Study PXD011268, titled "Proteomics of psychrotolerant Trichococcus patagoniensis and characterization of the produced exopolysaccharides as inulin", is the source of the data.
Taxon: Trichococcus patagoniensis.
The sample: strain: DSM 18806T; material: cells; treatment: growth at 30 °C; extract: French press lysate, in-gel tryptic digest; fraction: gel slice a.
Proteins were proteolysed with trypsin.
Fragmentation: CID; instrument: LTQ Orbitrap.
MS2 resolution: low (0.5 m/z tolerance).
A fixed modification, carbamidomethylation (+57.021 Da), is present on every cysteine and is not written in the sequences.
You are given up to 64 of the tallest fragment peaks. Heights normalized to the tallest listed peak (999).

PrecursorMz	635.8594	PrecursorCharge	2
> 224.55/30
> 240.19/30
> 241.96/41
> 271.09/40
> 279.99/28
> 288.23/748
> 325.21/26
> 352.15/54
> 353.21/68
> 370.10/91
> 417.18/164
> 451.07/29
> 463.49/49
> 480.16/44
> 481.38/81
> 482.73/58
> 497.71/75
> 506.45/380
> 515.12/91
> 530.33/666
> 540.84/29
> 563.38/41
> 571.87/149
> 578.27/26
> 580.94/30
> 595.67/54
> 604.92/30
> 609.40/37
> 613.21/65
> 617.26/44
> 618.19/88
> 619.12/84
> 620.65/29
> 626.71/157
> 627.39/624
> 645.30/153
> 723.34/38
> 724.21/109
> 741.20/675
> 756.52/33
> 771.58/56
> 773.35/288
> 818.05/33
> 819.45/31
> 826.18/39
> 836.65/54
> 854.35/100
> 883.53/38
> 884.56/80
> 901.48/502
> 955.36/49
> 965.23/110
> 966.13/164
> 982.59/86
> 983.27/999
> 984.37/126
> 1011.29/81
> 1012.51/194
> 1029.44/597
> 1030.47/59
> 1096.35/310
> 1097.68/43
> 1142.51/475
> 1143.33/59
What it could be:
  KLQQQDIELR (99%)
PTMs: none
Chemical formula: C54H95N17O18
Calculated monoisotopic mass: 1269.7041 Da
Precursor error: +0.1 ppm
Matched intensity: 74%
Cleavages seen: 9 of 9
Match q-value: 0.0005
Protein match: Ribonucleoside-triphosphate reductase class III catalytic subunit (C8U37_11194, A0A2T5IJN1)
Location: 119-128
Taxon: Trichococcus patagoniensis
Measured neutral mass: 1269.704 Da
Residues whose order the peaks leave open: none
What each peak is:
b2	241.96
y2-NH3	271.09
y2	288.23
b3-H2O	352.15
b3-NH3	353.21
b3	370.10
y3	417.18
b4-H2O	480.16
b4-NH3	481.38
y8(2+)	515.12
y4	530.33
y9(2+)	571.87
b5-NH3	609.40
precursor-H2O(2+)	626.71
y5	645.30
b6-H2O	723.34
b6-NH3	724.21
b6	741.20
y6	773.35
b7	854.35
y7-H2O	883.53
y7	901.48
b8-H2O	965.23
b8	983.27
b8 iso1	984.37
y8-NH3	1012.51
y8	1029.44
y8 iso1	1030.47
b9	1096.35
y9	1142.51
y9 iso1	1143.33